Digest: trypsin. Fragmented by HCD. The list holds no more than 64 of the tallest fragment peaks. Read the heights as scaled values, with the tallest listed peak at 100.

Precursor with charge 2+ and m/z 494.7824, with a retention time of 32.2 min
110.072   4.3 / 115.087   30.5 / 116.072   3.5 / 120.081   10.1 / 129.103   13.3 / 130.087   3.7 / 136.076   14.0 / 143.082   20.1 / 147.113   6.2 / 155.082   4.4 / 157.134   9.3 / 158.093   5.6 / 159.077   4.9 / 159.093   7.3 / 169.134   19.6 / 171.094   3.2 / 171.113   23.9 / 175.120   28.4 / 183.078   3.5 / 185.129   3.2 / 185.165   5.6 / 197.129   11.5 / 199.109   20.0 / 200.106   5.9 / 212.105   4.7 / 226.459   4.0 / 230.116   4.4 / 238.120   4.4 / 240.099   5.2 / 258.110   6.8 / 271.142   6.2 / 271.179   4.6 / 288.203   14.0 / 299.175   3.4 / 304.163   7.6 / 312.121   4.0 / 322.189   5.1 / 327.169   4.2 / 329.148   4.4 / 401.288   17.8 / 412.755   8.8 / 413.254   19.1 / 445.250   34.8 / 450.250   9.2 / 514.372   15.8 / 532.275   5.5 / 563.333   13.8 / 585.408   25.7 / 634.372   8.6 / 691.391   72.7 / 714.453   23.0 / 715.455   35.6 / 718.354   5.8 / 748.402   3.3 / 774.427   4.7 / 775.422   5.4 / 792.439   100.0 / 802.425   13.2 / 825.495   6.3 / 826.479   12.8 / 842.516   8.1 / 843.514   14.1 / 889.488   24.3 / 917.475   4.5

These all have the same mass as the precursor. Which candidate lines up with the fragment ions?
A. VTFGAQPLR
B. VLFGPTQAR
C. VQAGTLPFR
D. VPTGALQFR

D, that is, VPTGALQFR. Matching the b and y ions to the spectrum gives 4 for A, 3 for B, 5 for C and 10 for D.

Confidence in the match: 99%
Annotation: {"y1": 175.120, "y2": 322.189, "y3": 450.250, "y4": 563.333, "y5": 634.372, "y6": 691.391, "y7": 792.439, "y8": 889.488, "y8 2+": 445.250, "b2": 197.129, "y1-NH3": 158.093, "y7-H2O": 774.427, "a2": 169.134, "int AL-CO": 157.134, "int TG": 159.077, "int PT-CO": 171.113, "int AL": 185.129, "int PT": 199.109, "int TGA-H2O": 212.105, "int TGA": 230.116, "int PTGA": 327.169, "Imm-F": 120.081}